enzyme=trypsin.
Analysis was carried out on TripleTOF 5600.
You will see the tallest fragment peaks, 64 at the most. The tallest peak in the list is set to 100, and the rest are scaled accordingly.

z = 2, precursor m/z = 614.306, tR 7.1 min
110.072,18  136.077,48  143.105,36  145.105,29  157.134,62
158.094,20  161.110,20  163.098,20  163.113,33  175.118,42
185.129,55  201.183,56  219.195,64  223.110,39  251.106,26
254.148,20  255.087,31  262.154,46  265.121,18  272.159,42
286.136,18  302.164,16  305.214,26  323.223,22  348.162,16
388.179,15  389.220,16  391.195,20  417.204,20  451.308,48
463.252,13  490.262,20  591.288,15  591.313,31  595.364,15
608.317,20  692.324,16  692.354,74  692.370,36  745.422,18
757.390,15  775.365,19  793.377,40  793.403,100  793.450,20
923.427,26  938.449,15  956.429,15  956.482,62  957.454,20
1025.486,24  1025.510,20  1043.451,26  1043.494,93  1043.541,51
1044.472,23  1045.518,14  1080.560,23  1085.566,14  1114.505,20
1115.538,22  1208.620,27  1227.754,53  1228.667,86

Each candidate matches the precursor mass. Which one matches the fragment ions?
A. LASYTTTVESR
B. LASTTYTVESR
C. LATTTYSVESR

Select A (LASYTTTVESR). Matched b and y ions by option: 11 for A, 9 for B and 6 for C.

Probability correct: 0.99
Interpreted peaks: 136.077 immonium Y, 157.134 a_2, 158.094 y_1-NH3, 175.118 y_1, 185.129 b_2, 254.148 b_3-H2O, 262.154 y_2, 272.159 b_3, 391.195 y_3, 490.262 y_4, 591.313 y_5, 692.354 y_6, 793.403 y_7, 938.449 y_8-H2O, 956.482 y_8, 1025.486 y_9-H2O, 1043.494 y_9